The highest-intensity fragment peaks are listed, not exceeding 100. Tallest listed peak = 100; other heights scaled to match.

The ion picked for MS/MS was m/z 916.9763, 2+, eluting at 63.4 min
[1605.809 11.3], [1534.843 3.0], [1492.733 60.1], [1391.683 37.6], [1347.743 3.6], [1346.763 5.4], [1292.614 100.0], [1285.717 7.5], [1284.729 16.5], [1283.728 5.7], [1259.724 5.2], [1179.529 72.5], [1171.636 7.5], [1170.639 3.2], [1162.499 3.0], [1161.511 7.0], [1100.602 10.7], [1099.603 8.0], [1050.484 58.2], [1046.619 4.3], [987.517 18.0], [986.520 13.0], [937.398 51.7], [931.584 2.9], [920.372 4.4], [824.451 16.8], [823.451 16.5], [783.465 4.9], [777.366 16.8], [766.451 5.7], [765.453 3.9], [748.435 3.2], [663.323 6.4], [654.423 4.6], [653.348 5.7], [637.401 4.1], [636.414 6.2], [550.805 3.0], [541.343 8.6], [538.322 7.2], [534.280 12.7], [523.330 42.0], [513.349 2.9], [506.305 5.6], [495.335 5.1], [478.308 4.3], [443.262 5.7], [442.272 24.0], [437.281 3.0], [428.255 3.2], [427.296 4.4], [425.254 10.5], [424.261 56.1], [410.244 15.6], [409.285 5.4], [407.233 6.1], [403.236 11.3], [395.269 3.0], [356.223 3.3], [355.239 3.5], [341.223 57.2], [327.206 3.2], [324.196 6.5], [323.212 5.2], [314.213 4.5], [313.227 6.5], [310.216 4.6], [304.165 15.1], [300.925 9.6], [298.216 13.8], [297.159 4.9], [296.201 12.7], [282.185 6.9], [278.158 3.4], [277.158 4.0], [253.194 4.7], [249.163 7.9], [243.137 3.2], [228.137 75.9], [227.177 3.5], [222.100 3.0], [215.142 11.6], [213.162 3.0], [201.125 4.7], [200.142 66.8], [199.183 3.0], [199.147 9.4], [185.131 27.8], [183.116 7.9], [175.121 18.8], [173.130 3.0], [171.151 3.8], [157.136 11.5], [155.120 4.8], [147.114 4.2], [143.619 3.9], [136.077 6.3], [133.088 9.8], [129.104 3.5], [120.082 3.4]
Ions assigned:
175.121: y1 +R
304.165: y2 +E
403.236: y3 +V
534.280: y4 +M
663.323: y5 +E
777.366: y6 +N
937.398: y7 +C(cam)
1050.484: y8 +L
1179.529: y9 +E
1292.614: y10 +L
1391.683: y11 +V
1492.733: y12 +T
1605.809: y13 +L
228.137: b2 +NL
341.223: b3 +L
442.272: b4 +T
541.343: b5 +V
654.423: b6 +L
783.465: b7 +E
1170.639: b10 +LC(cam)N
920.372: y7-17
1161.511: y9-18
1162.499: y9-17
323.212: b3-18
324.196: b3-17
424.261: b4-18
523.330: b5-18
636.414: b6-18
637.401: b6-17
765.453: b7-18
766.451: b7-17
200.142: a2
313.227: a3
513.349: a5
173.130: int TV-28
183.116: int TV-18
199.183: int LL-28
201.125: int TV
213.162: int VL
215.142: int LT
227.177: int LL
243.137: int LE
296.201: int LTV-18
314.213: int LTV
356.223: int LEL
427.296: int LLTV
Best candidate: NLLTVLELC(cam)NEMVER
Match confidence: very high
Lower-ranked matches: n/a
Modifications: carbamidomethylation on C9
Elemental formula: C77H133N21O26S2
Calculated mass: 1831.9172 Da
Precursor error: +11.4 ppm
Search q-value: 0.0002
Organism: Carnobacterium divergens
Observed mass: 1831.938 Da

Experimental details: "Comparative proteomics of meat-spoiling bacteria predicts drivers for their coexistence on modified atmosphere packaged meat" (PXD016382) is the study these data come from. Sample details: material: bacterial cells; medium: meat simulation medium; time: exponential growth phase. Protease for the digest: trypsin. The spectra come from Q Exactive HF-X, and fragmentation was by HCD.